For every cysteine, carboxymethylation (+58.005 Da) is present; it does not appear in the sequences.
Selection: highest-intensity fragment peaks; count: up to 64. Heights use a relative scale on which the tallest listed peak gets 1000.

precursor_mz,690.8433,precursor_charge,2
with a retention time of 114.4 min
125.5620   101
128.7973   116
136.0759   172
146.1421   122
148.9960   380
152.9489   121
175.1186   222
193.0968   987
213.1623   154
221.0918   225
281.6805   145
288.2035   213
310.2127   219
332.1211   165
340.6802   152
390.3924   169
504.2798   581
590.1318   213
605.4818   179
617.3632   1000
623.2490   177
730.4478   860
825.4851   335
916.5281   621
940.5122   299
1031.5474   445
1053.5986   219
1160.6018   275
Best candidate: GYEDWLLSEIR
Estimated confidence: very high, 99%
Runners-up: -
Theoretical neutral mass: 1379.6721 Da
Intensity explained: 65%
Cleavages seen: 8 of 10
Order taken from the database: G1-Y2, S8-E9
Matched peaks:
125.5620   101 "unassigned"
128.7973   116 "unassigned"
136.0759   172 "Y immonium"
146.1421   122 "unassigned"
148.9960   380 "unassigned"
152.9489   121 "unassigned"
175.1186   222 "y1"
193.0968   987 "a2"
213.1623   154 "unassigned"
221.0918   225 "b2"
281.6805   145 "unassigned"
288.2035   213 "y2"
310.2127   219 "unassigned"
332.1211   165 "b3-H2O"
340.6802   152 "unassigned"
390.3924   169 "unassigned"
504.2798   581 "y4"
590.1318   213 "unassigned"
605.4818   179 "unassigned"
617.3632   1000 "y5"
623.2490   177 "unassigned"
730.4478   860 "y6"
825.4851   335 "unassigned"
916.5281   621 "y7"
940.5122   299 "unassigned"
1031.5474   445 "y8"
1053.5986   219 "unassigned"
1160.6018   275 "y9"

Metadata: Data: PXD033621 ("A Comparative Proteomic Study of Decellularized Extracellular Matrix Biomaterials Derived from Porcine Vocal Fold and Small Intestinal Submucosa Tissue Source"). Species: Sus scrofa. The peptides result from digestion with trypsin. Source instrument: Orbitrap Fusion.